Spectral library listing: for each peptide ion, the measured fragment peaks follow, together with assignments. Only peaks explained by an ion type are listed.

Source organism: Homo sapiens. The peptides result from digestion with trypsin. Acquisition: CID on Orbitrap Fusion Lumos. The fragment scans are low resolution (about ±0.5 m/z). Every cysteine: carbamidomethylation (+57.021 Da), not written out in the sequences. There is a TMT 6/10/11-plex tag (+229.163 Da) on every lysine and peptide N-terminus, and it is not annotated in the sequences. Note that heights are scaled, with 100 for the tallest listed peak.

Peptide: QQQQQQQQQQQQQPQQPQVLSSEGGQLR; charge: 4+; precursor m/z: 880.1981
473.3 6 y4
530.3 19 y5
531.3 5 y5 M+1
614.3 6 b3
627.8 8 b8^2
636.0 44 y12^2
659.3 13 y6
660.3 4 y6 M+1
742.3 9 b4
746.4 14 y7
747.4 7 y7 M+1
756.0 15 b10^2
812.8 63 y15^2
819.9 17 b11^2
833.4 31 y8
834.3 13 y8 M+1
870.4 7 b5
946.4 20 y9
948.1 100 b13^2
998.5 12 b6
999.4 5 b6 M+1
1004.7 10 y18^2
1045.5 6 y10
1046.5 3 y10 M+1
1068.9 11 y19^2
1115.6 14 b16-18^2
1125.1 42 b16^2
1126.5 14 b7
1127.6 5 b7 M+1
1254.6 10 b8
1255.6 6 b8 M+1
1270.6 21 y12
1271.6 14 y12 M+1
1382.6 8 b9
1383.5 6 b9 M+1
1510.6 7 b10
1511.7 4 b10 M+1
How sure: 99%

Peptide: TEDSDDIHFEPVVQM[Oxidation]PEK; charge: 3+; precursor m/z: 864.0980
376.2 10 y1
571.9 36 b8^2
575.2 10 b3
602.4 46 y3
603.4 15 y3 M+1
645.4 24 b9^2
710.1 100 b10^2
749.5 16 y4
750.4 6 y4 M+1
758.5 8 b11^2
777.4 5 b5
808.2 33 b12^2
850.4 19 y12^2
877.5 8 y5
878.4 6 y5 M+1
892.4 30 b6
893.4 20 b6 M+1
921.8 31 b14^2
976.6 10 y6
977.5 4 y6 M+1
995.5 35 b15^2
1005.4 16 b7
1114.5 18 a8
1142.5 4 b8
1172.7 29 y8
1418.6 9 b10
1448.8 4 y10
1449.7 4 y10 M+1
How sure: 99%

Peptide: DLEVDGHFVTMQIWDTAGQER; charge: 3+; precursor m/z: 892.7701
304.2 2 y2
489.2 10 y4
490.3 3 y4 M+1
498.5 25 b7^2
560.3 7 y5
572.0 42 b8^2
587.3 7 b3
621.5 35 b9^2
661.3 23 y6
672.1 24 b10^2
686.4 2 b4
737.7 8 b11^2
776.3 20 y7
777.5 11 y7 M+1
792.6 8 b12-18^2
801.6 90 b12^2
858.3 100 b13^2 or b6
929.5 6 y16-18^2
944.4 4 y8-18
945.4 3 y8-18 M+1
951.3 11 b14^2
962.5 48 y8
963.4 33 y8 M+1
995.5 8 b7
996.4 5 b7 M+1
1008.9 31 b15^2
1057.6 2 y9-18
1075.5 25 y9
1076.5 15 y9 M+1
1142.4 3 b8
1143.6 3 b8 M+1
1187.5 20 b19^2
1203.6 20 y10
1204.5 11 y10 M+1
1241.7 4 b9
1242.6 7 b20-18^2
1252.1 14 b20^2
1334.7 10 y11
1335.6 9 y11 M+1
1435.7 14 y12
1436.6 15 y12 M+1
1534.7 8 y13
1681.8 3 y14
1682.8 3 y14 M+1
How sure: 99%

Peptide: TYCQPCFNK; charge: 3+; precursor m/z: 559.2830
319.2 4 y3^2
376.3 11 y1
377.3 2 y1 M+1
391.8 7 b4^2
447.9 100 y5^2
490.4 31 y2
491.3 3 y2 M+1
494.3 4 b2
511.6 9 y6^2 or b6-18^2
520.3 16 b6^2
593.9 10 b7^2
620.4 3 y3-17
637.4 24 y3
638.4 2 y3 M+1
650.9 4 b8^2
654.3 5 b3
782.4 70 b4
783.4 9 b4 M+1
797.4 4 y4
894.5 12 y5
895.5 2 y5 M+1
1039.4 5 b6
How sure: 99%